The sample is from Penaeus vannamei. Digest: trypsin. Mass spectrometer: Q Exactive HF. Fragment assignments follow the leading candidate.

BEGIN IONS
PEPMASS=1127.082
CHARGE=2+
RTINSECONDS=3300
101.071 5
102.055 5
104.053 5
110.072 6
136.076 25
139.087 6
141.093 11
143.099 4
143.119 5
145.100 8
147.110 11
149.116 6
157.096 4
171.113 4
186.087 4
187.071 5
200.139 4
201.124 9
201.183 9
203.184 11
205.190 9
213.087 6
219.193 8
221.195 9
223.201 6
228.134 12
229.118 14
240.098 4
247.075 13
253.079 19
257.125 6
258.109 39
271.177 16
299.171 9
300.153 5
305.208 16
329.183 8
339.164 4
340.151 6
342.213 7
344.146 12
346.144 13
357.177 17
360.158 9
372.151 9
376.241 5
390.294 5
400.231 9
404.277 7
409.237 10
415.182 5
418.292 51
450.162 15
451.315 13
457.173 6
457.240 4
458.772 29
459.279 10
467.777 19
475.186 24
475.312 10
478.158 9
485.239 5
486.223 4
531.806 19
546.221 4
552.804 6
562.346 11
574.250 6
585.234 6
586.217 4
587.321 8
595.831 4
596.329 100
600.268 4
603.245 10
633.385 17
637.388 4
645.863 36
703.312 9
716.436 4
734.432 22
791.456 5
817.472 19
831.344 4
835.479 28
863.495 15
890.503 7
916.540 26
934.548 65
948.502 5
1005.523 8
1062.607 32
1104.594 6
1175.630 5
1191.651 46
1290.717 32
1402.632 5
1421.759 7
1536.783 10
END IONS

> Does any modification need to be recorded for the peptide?
Yes. On the peptide: an iTRAQ 8-plex tag on the N-terminus.

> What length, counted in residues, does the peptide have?
A total of 20 residues.

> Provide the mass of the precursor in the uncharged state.
Taking the proton mass 1.00728 off the m/z and then multiplying by 2 gives 2252.149 Da.

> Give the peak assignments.
418.292 -> b1+ +(+304.21)-L; 475.312 -> b2+ +G; 562.346 -> b3+ +S; 633.385 -> b4+ +A; 734.432 -> b5+ +T; 835.479 -> b6+ +T; 934.548 -> b7+ +V; 1062.607 -> b8+ +Q; 1191.651 -> b9+ +E; 1290.717 -> b10+ +V; 1421.759 -> b11+ +M; 1536.783 -> b12+ +D; 102.055 -> y1-H2O+; 329.183 -> y4-H2O+; 817.472 -> b6-H2O+; 916.540 -> b7-H2O+; 186.087 -> AGG internal; 228.134 -> GGI internal; 257.125 -> AAGG internal; 258.109 -> DAA internal; 299.171 -> AGGI internal; 300.153 -> LDA internal; 339.164 -> VQE-H2O internal; 344.146 -> DLD internal; 346.144 -> VMD internal; 357.177 -> VQE internal; 360.158 -> EVM internal; 415.182 -> DLDA internal; 475.186 -> EVMD internal; 101.071 -> immonium Q; 104.053 -> immonium M

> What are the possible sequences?
(+304.21)-LGSATTVQEVMDLDAAGGIT, probability 99%

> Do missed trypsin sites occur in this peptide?
None were missed.

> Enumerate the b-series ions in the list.
b1, b2, b3, b4, b5, b6, b7, b8, b9, b10, b11 and b12.

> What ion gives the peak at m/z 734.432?
For m/z 734.432, the assignment is b5+: the first 5 residues (LGSAT), charge 1+.